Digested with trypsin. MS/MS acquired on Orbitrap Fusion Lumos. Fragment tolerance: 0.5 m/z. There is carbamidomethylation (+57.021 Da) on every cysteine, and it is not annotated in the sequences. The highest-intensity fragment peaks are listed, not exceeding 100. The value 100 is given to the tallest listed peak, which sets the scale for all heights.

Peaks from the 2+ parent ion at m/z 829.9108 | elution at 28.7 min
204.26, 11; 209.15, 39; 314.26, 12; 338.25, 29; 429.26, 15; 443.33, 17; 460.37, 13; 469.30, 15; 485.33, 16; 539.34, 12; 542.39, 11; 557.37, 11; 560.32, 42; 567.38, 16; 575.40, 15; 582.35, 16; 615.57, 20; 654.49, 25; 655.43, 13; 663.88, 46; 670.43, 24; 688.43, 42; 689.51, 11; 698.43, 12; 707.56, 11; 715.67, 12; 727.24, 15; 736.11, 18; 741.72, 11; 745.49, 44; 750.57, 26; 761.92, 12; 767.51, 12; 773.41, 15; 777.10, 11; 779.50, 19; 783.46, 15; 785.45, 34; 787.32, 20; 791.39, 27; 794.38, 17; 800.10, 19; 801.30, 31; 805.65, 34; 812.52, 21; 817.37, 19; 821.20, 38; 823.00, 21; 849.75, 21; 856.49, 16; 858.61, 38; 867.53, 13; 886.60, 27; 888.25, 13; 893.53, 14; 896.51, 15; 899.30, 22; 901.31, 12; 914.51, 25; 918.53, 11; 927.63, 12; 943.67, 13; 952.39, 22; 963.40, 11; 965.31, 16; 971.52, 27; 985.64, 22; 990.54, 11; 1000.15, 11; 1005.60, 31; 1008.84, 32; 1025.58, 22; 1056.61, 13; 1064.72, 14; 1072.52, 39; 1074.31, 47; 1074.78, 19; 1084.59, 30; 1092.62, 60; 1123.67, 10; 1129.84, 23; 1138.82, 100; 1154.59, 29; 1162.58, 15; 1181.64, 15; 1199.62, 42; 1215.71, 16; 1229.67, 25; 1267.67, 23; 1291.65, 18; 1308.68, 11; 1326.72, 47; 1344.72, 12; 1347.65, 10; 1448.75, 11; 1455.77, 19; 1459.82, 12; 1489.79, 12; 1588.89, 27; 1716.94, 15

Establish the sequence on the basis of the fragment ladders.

The uncharged mass of the precursor at m/z 829.9108 (2+) is 1657.807 Da.

Beginning at water plus a proton (19.018), read the y ions from the C-terminus:
y2 204.26: +185.24 = a mass that would fit A + N, or G + K/Q
y4 460.37: +256.11 = tentatively K/Q + K/Q
y5 575.40: +115.03 = D
y6 688.43: +113.03 = L/I
y7 745.49: +57.06 = G
y8 858.61: +113.12 = L/I
y9 1005.60: +146.99 = F
y10 1092.62: +87.02 = S
y11 1229.67: +137.05 = H
y12 1326.72: +97.05 = P
Subtracting the last y ion from MH+: 332.09 = a stretch of undetermined residues

b-ion series, N-terminus onward, starting at 1.007 (a proton):
b(n) 567.38: +566.37 = a stretch of undetermined residues
b(n) 801.30: +233.92 = a mass that would fit A + Y, or F + S, or H + P, or M(+15.99) + S
b(n) 914.51: +113.21 = L/I
b(n) 971.52: +57.01 = G
b(n) 1084.59: +113.07 = L/I
b(n) 1199.62: +115.03 = D
b(n) 1455.77: +256.15 = tentatively K/Q + K/Q
Step from the final b ion to the whole peptide (MH+ - H2O): 185.03 = a mass that would fit A + N, or G + K/Q

These singly charged ions give only part of the sequence: [gap 332.09]PHSFLGLD[gap 256.15][gap 185.24]. L stands for leucine or isoleucine, which have the same mass.

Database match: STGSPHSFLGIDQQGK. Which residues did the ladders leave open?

The gap of 332.09 is STGS, calculated 332.133.
The gap of 256.15 is QQ, calculated 256.117.
The gap of 185.24 is GK, calculated 185.116.
Calculated mass 1657.806 Da; observed 1657.807 Da.

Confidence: confident, 99%
Fragment assignments: y2 (204.26); y4 (460.37); y5 (575.40); y6 (688.43); y7 (745.49); y8 (858.61); y9 (1005.60); y10 (1092.62); y11 (1229.67); y11 2+ (615.57); y12 (1326.72); y12 2+ (663.88); y13 2+ (707.56); y14 2+ (736.11); b6 (567.38); b8 (801.30); b9 (914.51); b10 (971.52); b11 (1084.59); b12 (1199.62); b14 (1455.77); y3-H2O (314.26); y6-H2O (670.43); y12-H2O (1308.68); b8-H2O (783.46); b9-H2O (896.51); b12-H2O (1181.64); a6 (539.34); a8 (773.41); a11 (1056.61); parent-H2O 2+ (821.20); y6 13C (689.51)